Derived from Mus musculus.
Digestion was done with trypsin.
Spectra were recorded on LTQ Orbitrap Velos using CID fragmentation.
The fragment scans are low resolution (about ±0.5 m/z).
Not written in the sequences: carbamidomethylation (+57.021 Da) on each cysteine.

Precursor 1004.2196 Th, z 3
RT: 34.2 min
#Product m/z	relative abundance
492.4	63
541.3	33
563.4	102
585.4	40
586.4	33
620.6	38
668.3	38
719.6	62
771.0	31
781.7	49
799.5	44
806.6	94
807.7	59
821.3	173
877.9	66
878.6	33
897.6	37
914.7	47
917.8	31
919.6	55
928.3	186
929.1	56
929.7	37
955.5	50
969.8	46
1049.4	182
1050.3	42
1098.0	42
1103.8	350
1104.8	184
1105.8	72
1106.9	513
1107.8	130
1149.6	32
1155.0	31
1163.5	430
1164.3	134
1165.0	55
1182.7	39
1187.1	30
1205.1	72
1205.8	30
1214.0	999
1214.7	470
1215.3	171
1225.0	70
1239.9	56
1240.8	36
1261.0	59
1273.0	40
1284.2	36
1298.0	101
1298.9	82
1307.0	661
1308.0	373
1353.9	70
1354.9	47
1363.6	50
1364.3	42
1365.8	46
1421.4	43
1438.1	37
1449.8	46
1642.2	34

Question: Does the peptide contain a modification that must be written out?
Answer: Modified: yes (a heavy SILAC label on K16 and a heavy SILAC label on R27).

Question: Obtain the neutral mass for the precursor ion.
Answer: With 1.00728 as the proton mass, (m/z − 1.00728) × 3 = 3009.637 Da.

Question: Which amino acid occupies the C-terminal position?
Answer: Arginine, i.e. R.

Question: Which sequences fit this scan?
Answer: LGDLWTLDIETLTWNK(+8)PSLSGVAPLPR(+10) (0.99)

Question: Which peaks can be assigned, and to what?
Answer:
- y4, 492.4
- y5, 563.4
- b5, 585.4
- y7, 719.6
- b7, 799.5
- y8, 806.6
- y8+i, 807.7
- y15²⁺, 821.3
- b8, 914.7
- y17²⁺, 928.3
- y19²⁺, 1049.4
- y11, 1103.8
- y11+i, 1104.8
- y20²⁺, 1106.9
- y21²⁺, 1163.5
- y22²⁺, 1214.0
- b22²⁺, 1225.0
- y12, 1239.9
- y12+i, 1240.8
- y23-H2O²⁺, 1298.0
- y23²⁺, 1307.0
- y13, 1353.9
- y13+i, 1354.9
- y24²⁺, 1363.6

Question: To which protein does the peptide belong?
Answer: Host cell factor 1 (Hcfc1, Q61191), residues 229 to 255.